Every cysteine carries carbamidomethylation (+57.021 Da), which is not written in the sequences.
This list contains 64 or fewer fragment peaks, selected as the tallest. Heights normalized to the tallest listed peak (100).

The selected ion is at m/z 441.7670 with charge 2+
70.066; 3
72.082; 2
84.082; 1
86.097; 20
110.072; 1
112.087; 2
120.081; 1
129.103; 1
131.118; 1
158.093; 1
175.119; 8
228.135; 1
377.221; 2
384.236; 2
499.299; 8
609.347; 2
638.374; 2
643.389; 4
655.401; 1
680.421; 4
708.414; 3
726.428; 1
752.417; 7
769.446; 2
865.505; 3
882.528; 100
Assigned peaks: y1 175.119, y4 499.299, y5 655.401, y6 769.446, b2 228.135, b3 384.236, b5 609.347, b6 708.414, y1-NH3 158.093, y5-NH3 638.374, y6-NH3 752.417, a6 680.421, parent 882.528, imm. P 70.066, imm. V 72.082, imm. L/I 86.097, imm. R-NH3 112.087
Best match: INRPQVR - near certain, 99%
Mods: none
Chemical formula: C37H67N15O10
Theoretical neutral mass: 881.5195 Da
Share of listed intensity explained: 91%
Bonds covered: 5 of 6
Protein match: 1,4-dihydroxy-2-naphthoyl-CoA synthase (menB, A0A7H8UEQ3)
Species: Enterobacter cloacae
Stretches of unproven order: P4-Q5

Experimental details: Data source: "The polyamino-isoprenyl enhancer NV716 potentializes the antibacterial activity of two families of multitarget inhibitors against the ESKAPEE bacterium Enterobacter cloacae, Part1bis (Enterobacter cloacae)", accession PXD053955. The material is from Enterobacter cloacae. Recorded for this sample: strain: ATCC 23355; material: cell lysate; extract: streptavidin enrichment of click-labelled proteins. Digested with trypsin. Spectra were acquired on Q Exactive Plus. Where isotope peaks gave a fragment's charge, it was converted to its singly charged m/z.